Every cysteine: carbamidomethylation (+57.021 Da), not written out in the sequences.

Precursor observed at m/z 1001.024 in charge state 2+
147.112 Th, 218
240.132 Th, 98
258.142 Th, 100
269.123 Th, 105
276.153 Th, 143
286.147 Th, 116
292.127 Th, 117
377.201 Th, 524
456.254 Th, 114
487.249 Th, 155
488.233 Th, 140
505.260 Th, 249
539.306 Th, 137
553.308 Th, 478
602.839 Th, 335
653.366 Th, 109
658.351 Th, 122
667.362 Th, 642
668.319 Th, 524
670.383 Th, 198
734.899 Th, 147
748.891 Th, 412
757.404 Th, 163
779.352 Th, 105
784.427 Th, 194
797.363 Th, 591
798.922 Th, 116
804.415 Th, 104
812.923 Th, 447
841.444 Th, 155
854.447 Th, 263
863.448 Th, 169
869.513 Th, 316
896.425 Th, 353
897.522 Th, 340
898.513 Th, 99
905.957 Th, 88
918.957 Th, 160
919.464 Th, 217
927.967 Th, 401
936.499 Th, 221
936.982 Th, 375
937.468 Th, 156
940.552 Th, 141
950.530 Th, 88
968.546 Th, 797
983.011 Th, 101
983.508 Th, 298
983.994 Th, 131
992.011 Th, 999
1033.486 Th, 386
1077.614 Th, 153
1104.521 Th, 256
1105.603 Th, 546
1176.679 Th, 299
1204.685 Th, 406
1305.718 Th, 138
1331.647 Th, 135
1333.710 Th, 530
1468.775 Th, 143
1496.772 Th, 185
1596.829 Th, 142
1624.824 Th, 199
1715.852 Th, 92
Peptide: ERGITINIAHVEYQTEK - very high, 99%
Molecular formula: C87H141N25O29
Calculated monoisotopic mass: 2000.0327 Da
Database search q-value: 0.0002
Measured neutral mass: 2000.033 Da
Ions assigned:
147.112 Th, 218 <y1>
240.132 Th, 98 <unassigned>
258.142 Th, 100 <y2-H2O>
269.123 Th, 105 <b2-NH3>
276.153 Th, 143 <y2>
286.147 Th, 116 <b2>
292.127 Th, 117 <YQ internal>
377.201 Th, 524 <y3>
456.254 Th, 114 <b4>
487.249 Th, 155 <y4-H2O>
488.233 Th, 140 <y4-NH3>
505.260 Th, 249 <y4>
539.306 Th, 137 <unassigned>
553.308 Th, 478 <b10++>
602.839 Th, 335 <b11++>
653.366 Th, 109 <b6-NH3>
658.351 Th, 122 <b12-H2O++>
667.362 Th, 642 <b12++>
668.319 Th, 524 <y5>
670.383 Th, 198 <b6>
734.899 Th, 147 <unassigned>
748.891 Th, 412 <b13++>
757.404 Th, 163 <unassigned>
779.352 Th, 105 <y6-H2O>
784.427 Th, 194 <b7>
797.363 Th, 591 <y6>
798.922 Th, 116 <unassigned>
804.415 Th, 104 <b14-NH3++>
812.923 Th, 447 <b14++>
841.444 Th, 155 <unassigned>
854.447 Th, 263 <b15-H2O++>
863.448 Th, 169 <b15++>
869.513 Th, 316 <unassigned>
896.425 Th, 353 <y7>
897.522 Th, 340 <unassigned>
898.513 Th, 99 <unassigned>
905.957 Th, 88 <unassigned>
918.957 Th, 160 <b16-H2O++>
919.464 Th, 217 <b16-NH3++>
927.967 Th, 401 <b16++>
936.499 Th, 221 <y16++>
936.982 Th, 375 <unassigned>
937.468 Th, 156 <unassigned>
940.552 Th, 141 <a9>
950.530 Th, 88 <b9-H2O>
968.546 Th, 797 <b9>
983.011 Th, 101 <unassigned>
983.508 Th, 298 <unassigned>
983.994 Th, 131 <unassigned>
992.011 Th, 999 <precursor-H2O++>
1033.486 Th, 386 <y8>
1077.614 Th, 153 <a10>
1104.521 Th, 256 <y9>
1105.603 Th, 546 <b10>
1176.679 Th, 299 <a11>
1204.685 Th, 406 <b11>
1305.718 Th, 138 <a12>
1331.647 Th, 135 <y11>
1333.710 Th, 530 <b12>
1468.775 Th, 143 <a13>
1496.772 Th, 185 <b13>
1596.829 Th, 142 <a14>
1624.824 Th, 199 <b14>
1715.852 Th, 92 <unassigned>

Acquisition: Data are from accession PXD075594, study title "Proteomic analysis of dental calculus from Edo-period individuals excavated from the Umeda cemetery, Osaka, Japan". The sample: organism: Homo sapiens; material: dental calculus (archaeological). Enzyme: trypsin. Data were collected with HCD fragmentation on Q Exactive Plus.